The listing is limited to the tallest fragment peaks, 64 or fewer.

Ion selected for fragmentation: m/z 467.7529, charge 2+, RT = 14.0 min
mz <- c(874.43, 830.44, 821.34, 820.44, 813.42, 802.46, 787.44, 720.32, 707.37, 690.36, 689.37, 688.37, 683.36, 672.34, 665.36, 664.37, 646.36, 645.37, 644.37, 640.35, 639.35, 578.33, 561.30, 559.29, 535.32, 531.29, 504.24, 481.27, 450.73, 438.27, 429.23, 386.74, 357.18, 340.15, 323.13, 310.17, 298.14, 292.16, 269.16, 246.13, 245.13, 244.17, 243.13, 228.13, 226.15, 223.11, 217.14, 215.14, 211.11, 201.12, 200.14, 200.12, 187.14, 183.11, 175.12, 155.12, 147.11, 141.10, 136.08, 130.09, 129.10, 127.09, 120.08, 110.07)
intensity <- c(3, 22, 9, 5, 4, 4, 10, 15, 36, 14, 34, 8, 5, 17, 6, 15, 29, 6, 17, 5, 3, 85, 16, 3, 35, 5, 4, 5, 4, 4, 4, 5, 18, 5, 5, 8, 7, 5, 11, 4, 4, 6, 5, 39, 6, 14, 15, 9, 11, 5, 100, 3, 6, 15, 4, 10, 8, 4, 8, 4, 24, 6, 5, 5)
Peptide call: NLEPK[Carbamyl]YK
ID confidence: very likely
Also possible: none found
Theoretical neutral mass: 933.4920 Da
Error: -0.8 ppm
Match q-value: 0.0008
Protein match: Protein disulfide-isomerase A3 (PDIA3, P30101)
Fragment ions: 200.14 -> a(2)+, 578.33 -> y(4)+, 228.13 -> b(2)+, 707.37 -> y(5)+, 689.37 -> y(5)-H2O+, 129.10 -> y(1)-H2O+, 357.18 -> b(3)+, 561.30 -> y(4)-NH3+, 269.16 -> internal PK[Carbamyl], 211.11 -> b(2)-NH3+, 215.14 -> internal LE-CO, 136.08 -> imm. Y, 310.17 -> y(2)+, 147.11 -> y(1)+, 243.13 -> internal LE, 292.16 -> y(2)-H2O+, 820.44 -> y(6)+, 340.15 -> b(3)-NH3+, 481.27 -> y(3)+, 130.09 -> y(1)-NH3+

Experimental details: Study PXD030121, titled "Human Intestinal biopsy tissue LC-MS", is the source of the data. The biological material was derived from Homo sapiens. Recorded for this sample: material: colon biopsy tissue; clinical group: severe ulcerative colitis; treatment: none (no infliximab history). The proteins had been digested by trypsin. Data were collected with HCD fragmentation on Orbitrap Exploris 480.